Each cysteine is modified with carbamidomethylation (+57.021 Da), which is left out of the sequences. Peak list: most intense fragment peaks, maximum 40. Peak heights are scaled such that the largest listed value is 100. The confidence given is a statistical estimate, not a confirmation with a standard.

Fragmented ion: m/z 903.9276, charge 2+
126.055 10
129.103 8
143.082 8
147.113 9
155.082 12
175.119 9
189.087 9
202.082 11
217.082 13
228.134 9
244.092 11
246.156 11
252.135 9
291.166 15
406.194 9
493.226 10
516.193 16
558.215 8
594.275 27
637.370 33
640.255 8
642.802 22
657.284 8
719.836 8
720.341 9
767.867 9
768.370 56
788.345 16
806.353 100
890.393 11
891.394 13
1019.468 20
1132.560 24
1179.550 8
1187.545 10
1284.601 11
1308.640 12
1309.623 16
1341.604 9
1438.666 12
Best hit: SENSGTVLNVPDTSDGSK 99%
Modified residues: none | Calculated monoisotopic mass: 1805.8279 Da | Matched intensity: 51% | Cleavages seen: 9 of 17 | Source protein: non-specific serine/threonine protein kinase (CDC42BPB, A0ABI7X6C2) | Precursor neutral mass: 1805.841 Da | Residues the ladder does not order: S1-E2, N3-V7, N9-V10, P11-D12, G16-S17
Annotated peaks:
126.055 10 ?
129.103 8 y1-H2O
143.082 8 ?
147.113 9 y1
155.082 12 ?
175.119 9 ?
189.087 9 a2
202.082 11 int NS
217.082 13 b2
228.134 9 int LN
244.092 11 int EN
246.156 11 ?
252.135 9 ?
291.166 15 y3
406.194 9 y4
493.226 10 y5
516.193 16 int PDTSD
558.215 8 b6-H2O
594.275 27 y6
637.370 33 ?
640.255 8 ?
642.802 22 ?
657.284 8 b7-H2O
719.836 8 ?
720.341 9 ?
767.867 9 ?
768.370 56 ?
788.345 16 y8-H2O
806.353 100 y8
890.393 11 ?
891.394 13 ?
1019.468 20 y10
1132.560 24 y11
1179.550 8 ?
1187.545 10 ?
1284.601 11 ?
1308.640 12 ?
1309.623 16 ?
1341.604 9 ?
1438.666 12 ?

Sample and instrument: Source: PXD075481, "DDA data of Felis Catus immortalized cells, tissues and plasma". Taxonomy: Felis catus. Experimental condition: material: brain tissue; health: healthy. The peptides come from proteins digested with trypsin. MS/MS on Q Exactive HF, fragmentation by HCD.